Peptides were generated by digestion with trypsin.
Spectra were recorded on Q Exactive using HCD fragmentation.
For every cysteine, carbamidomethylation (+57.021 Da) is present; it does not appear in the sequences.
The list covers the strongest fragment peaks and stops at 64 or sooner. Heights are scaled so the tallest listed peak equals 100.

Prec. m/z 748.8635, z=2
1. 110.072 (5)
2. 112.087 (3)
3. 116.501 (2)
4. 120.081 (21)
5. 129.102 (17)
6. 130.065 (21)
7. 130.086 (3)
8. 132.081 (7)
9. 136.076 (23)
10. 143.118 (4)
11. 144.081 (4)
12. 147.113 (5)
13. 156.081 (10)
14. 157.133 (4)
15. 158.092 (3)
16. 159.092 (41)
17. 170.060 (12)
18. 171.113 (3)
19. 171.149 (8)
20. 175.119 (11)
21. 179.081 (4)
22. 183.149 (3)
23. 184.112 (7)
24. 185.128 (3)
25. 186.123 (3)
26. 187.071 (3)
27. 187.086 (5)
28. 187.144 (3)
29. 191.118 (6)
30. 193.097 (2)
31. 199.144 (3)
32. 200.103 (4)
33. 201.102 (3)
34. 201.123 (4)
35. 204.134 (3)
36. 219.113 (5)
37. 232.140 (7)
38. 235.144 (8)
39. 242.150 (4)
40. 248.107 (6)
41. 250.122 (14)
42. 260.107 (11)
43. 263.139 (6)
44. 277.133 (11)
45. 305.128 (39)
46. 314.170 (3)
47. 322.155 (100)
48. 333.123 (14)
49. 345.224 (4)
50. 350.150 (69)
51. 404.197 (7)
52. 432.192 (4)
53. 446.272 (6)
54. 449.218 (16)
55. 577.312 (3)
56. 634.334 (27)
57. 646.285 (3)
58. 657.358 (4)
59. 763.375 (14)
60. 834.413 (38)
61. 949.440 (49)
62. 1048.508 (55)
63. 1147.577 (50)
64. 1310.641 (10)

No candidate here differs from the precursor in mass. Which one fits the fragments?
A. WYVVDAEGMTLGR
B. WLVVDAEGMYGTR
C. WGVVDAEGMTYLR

WYVVDAEGMTLGR (A).

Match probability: 0.99
What each peak is: a2+ at 322.155 | b2+ at 350.150 | y10+ at 1048.508 | y11+ at 1147.577 | y9+ at 949.440 | W immonium at 159.092 | y8+ at 834.413 | y6+ at 634.334 | Y immonium at 136.076 | b3+ at 449.218 | y7+ at 763.375 | y1+ at 175.119 | y12+ at 1310.641 | int YV-CO at 235.144 | int VV-CO at 171.149 | y2+ at 232.140 | y4+ at 446.272 | int YV at 263.139 | y3+ at 345.224 | int LG-CO at 143.118 | y1-NH3+ at 158.092 | int VV at 199.144 | y5+ at 577.312 | int DA at 187.071 | int VVD at 314.170 | int LG at 171.113 | R-NH3 immonium at 112.087